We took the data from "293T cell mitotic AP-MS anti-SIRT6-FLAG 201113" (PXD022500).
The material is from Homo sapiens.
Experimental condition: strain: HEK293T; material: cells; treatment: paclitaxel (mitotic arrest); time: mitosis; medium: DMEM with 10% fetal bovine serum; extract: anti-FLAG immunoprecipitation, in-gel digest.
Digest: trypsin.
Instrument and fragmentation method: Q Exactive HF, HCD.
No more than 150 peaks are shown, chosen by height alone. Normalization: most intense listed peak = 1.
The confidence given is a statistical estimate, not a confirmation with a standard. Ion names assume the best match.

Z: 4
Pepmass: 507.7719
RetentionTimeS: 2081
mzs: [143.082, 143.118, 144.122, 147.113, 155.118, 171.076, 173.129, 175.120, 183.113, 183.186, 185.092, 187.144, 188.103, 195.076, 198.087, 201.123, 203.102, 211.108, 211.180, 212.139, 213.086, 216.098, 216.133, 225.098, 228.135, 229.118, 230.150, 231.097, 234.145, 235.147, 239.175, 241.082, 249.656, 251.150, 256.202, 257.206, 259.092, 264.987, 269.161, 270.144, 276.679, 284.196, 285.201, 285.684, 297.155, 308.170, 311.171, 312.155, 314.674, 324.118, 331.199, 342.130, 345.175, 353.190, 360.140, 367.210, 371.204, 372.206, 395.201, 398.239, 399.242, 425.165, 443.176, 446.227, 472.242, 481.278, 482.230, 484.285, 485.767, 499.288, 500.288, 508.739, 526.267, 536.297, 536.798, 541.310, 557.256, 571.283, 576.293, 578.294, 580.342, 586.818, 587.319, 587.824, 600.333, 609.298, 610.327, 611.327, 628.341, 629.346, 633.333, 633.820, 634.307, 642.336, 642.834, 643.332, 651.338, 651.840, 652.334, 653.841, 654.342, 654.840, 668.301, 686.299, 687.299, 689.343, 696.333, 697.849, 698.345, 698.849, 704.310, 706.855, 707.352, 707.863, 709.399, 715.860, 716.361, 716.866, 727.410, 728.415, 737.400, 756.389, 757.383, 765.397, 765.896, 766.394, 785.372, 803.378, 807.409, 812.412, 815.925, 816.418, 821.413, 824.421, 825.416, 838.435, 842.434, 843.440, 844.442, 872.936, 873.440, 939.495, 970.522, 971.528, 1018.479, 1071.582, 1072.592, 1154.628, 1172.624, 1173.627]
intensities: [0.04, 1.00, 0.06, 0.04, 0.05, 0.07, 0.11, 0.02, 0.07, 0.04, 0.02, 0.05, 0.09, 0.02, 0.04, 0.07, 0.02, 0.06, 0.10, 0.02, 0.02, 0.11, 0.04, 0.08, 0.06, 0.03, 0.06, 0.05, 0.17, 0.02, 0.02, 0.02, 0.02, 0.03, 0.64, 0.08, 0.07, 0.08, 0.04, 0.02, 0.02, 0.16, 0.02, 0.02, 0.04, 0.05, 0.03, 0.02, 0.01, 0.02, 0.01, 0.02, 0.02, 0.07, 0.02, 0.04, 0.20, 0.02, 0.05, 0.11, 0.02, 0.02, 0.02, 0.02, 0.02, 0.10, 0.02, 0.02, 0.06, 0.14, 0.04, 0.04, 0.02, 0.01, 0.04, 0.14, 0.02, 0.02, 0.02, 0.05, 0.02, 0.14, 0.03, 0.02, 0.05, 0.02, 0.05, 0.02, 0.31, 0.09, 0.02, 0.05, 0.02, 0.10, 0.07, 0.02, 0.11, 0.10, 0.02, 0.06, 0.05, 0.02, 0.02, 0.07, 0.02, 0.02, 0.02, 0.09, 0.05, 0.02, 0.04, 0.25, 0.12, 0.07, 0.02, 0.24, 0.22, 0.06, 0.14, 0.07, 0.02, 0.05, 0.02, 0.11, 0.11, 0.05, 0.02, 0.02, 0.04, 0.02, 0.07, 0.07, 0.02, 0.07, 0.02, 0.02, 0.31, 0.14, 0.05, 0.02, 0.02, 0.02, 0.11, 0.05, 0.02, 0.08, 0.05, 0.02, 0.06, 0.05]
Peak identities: y1 at 147.113; y2 at 234.145; y3 at 371.204; y4 at 484.285; y5 at 541.310; y6 at 628.341; y6^2 at 314.674; y8 at 842.434; y9 at 970.522; y9^2 at 485.767; y10 at 1071.582; y10^2 at 536.297; y11 at 1172.624; y11^2 at 586.818; y13^2 at 715.860; y14^2 at 765.397; y15^2 at 815.925; y16^2 at 872.936; b2 at 284.196; b3 at 398.239; b4 at 499.288; b6 at 727.410; b11^2 at 651.338; y2-H2O at 216.133; y3-H2O at 353.190; y6-H2O at 610.327; y8-H2O at 824.421; y11-H2O at 1154.628; y11-NH3^2 at 578.294; y13-H2O^2 at 706.855; y14-H2O^2 at 756.389; y15-NH3^2 at 807.409; b4-H2O at 481.278; b5-H2O at 580.342; b6-H2O at 709.399; b7-H2O at 838.435; b8-H2O at 939.495; b11-H2O^2 at 642.336; a1 at 143.118; a2 at 256.202; TV-CO internal at 173.129; TV-H2O internal at 183.113; TT-H2O internal at 185.092; NT-CO internal at 188.103; NT-H2O internal at 198.087; TV internal at 201.123; TT internal at 203.102; VE-H2O internal at 211.108; TK-H2O internal at 212.139; ET-H2O internal at 213.086; NT internal at 216.098; HS internal at 225.098; LN internal at 228.135; VE internal at 229.118; TK internal at 230.150; ET internal at 231.097; EE-H2O internal at 241.082; LH internal at 251.150; EE internal at 259.092; GLH internal at 308.170; TTK internal at 331.199; EET-H2O internal at 342.130; TKD internal at 345.175; EET internal at 360.140; SGLH internal at 395.201; TTKD internal at 446.227; a1 isotope at 144.122; y2 isotope at 235.147; a2 isotope at 257.206; b2 isotope at 285.201; y3 isotope at 372.206; b3 isotope at 399.242; b4 isotope at 500.288; y11^2 isotope at 587.319; y11^2 2nd isotope at 587.824; y6-H2O isotope at 611.327; y6 isotope at 629.346; b11-H2O^2 isotope at 642.834; b11-H2O^2 2nd isotope at 643.332; b11^2 isotope at 651.840; y13-H2O^2 isotope at 707.352; y13^2 isotope at 716.361; y13^2 2nd isotope at 716.866; b6 isotope at 728.415; y14^2 isotope at 765.896; y14^2 2nd isotope at 766.394; y8 isotope at 843.440; y8 2nd isotope at 844.442; y16^2 isotope at 873.440; y9 isotope at 971.528; y10 isotope at 1072.592; y11 isotope at 1173.627
Suggested sequence: (+57.02)-LLNTVEETTKDVSGLHSK, 0.65
Neutral mass: 2027.058 Da